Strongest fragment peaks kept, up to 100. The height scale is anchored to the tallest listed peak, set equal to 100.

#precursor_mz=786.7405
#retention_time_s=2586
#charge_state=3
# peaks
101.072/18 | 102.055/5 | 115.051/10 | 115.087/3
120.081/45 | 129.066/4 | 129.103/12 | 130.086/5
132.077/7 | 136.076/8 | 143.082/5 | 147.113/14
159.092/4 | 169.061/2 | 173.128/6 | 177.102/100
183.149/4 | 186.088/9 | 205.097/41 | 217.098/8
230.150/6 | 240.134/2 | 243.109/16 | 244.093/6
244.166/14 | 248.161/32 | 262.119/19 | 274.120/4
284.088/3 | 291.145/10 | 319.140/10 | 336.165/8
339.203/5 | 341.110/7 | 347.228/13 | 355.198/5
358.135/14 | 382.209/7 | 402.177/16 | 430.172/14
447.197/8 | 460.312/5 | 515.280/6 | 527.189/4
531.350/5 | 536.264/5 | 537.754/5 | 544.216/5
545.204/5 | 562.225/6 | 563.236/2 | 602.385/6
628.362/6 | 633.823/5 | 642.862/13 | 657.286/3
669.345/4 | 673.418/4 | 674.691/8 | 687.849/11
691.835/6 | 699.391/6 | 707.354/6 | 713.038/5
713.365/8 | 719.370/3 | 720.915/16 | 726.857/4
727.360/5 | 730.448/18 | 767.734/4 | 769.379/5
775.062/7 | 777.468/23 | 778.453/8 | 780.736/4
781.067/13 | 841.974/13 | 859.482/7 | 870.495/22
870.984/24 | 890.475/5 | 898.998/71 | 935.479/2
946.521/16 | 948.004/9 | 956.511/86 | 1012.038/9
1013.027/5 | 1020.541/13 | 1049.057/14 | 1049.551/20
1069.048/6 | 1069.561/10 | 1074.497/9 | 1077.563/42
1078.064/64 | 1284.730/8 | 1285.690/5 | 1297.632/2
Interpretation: GFGGQDGGELRPLQSEGAAALVTK
Confidence: 0.99
PTMs: none
Molecular formula: C101H164N30O35
Protein: Prolyl hydroxylase EGLN2 (EGLN2, Q96KS0)
Taxon: Homo sapiens
Neutral mass: 2357.200 Da
Order not fixed by the main ion series: E9-L10, P12-Q14
Matched peaks: immonium Q (101.072), immonium E (102.055), GG internal (115.051), AA-CO internal (115.087), immonium F (120.081), GA internal (129.066), y1-H2O (129.103), y1-NH3 (130.086), AA internal (143.082), y1 (147.113), a2 (177.102), GQ internal (186.088), b2 (205.097), y2-H2O (230.150), GGQ internal (243.109), QD internal (244.093), y2 (248.161), b3 (262.119), a4 (291.145), b4 (319.140), PLQ internal (339.203), y3 (347.228), GGQD internal (358.135), b5-NH3 (430.172), b5 (447.197), y4 (460.312), y5 (531.350), b11++ (537.754), b6-H2O (544.216), b6-NH3 (545.204), b6 (562.225), y6 (602.385), b13-H2O++ (633.823), y13++ (642.862), y7 (673.418), y14++ (720.915), y8 (730.448), y23+++ (767.734), prec-H2O+++ (780.736), prec-NH3+++ (781.067), y16++ (841.974), y9 (859.482), y17++ (870.495), y18-NH3++ (890.475), y18++ (898.998), y10 (946.521), y19-NH3++ (948.004), y19++ (956.511), y20-NH3++ (1012.038), y20++ (1020.541), y21++ (1049.057), y21++ isotope (1049.551), y22-NH3++ (1069.048), b11 (1074.497), y22++ (1077.563), y22++ isotope (1078.064), y13 (1284.730)

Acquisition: The material is from Homo sapiens. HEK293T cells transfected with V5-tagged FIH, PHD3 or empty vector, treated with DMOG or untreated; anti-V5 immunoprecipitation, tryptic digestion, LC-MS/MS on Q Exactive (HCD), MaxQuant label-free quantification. The peptide ions were fragmented by HCD.